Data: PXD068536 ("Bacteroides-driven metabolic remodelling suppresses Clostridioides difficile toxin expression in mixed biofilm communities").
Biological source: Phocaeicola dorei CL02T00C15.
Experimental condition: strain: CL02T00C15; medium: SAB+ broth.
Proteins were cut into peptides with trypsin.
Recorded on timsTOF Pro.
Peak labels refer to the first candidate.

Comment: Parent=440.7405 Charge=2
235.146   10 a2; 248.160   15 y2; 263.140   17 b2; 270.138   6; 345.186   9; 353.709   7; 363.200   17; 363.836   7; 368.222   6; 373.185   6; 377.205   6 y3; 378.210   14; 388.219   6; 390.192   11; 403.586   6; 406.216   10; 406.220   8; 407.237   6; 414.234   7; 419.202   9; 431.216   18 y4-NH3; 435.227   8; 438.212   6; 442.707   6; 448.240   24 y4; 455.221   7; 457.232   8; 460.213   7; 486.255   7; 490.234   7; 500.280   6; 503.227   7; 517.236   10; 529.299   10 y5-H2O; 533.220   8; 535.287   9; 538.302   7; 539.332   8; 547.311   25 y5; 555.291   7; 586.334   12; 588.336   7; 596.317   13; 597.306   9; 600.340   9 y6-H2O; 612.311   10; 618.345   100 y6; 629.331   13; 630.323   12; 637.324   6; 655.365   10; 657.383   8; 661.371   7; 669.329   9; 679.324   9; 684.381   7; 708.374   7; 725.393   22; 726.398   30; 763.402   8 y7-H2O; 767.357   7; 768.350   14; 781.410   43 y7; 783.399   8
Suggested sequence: VYAVAETK (99%)
Error: -4.2 ppm
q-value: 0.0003
Order not shown by the fragments: T7-K8